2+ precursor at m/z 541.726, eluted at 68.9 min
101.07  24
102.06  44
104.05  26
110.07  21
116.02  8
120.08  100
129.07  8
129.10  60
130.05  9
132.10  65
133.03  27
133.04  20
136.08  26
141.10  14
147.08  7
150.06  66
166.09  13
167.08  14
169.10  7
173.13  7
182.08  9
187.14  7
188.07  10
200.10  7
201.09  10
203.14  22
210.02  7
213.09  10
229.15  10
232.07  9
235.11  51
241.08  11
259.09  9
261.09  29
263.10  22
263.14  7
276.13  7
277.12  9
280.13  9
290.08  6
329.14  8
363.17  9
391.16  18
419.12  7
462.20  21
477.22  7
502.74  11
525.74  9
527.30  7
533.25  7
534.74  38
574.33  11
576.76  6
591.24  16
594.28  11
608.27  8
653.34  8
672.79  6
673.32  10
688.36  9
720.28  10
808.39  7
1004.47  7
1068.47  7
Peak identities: y1 at 132.10 | y2 at 203.14 | y3 at 363.17 | b2 at 263.10 | b3 at 391.16 | b4 at 462.20 | b5 at 591.24 | b6 at 720.28 | a2 at 235.11 | QAE internal at 329.14 | EEC[+57.0215] internal at 419.12 | immonium Q at 101.07 | immonium E at 102.06 | immonium F at 120.08 | immonium C(cam) at 133.04
Putative peptide: DFQAEEC[+57.0215]AL
Certainty: 99%
Monoisotopic mass: 1081.4386 Da
Matched intensity: 40%
Bond coverage: 7 of 8
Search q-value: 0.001
Source protein: Striatin-interacting protein 1 (STRIP1, Q5VSL9)
Organism: Homo sapiens
Observed mass: 1081.437 Da
Stretches of unproven order: D1-F2

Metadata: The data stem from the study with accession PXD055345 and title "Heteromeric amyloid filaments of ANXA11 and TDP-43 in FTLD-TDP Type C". Sample species: Homo sapiens. Experimental condition: material: prefrontal cortex, sarkosyl-insoluble filament extract; clinical group: FTLD-TDP type C; extract: sarkosyl-insoluble, chymotrypsin digest; fraction: 1. Digestion protease: chymotrypsin. Acquisition: HCD on Q Exactive Plus.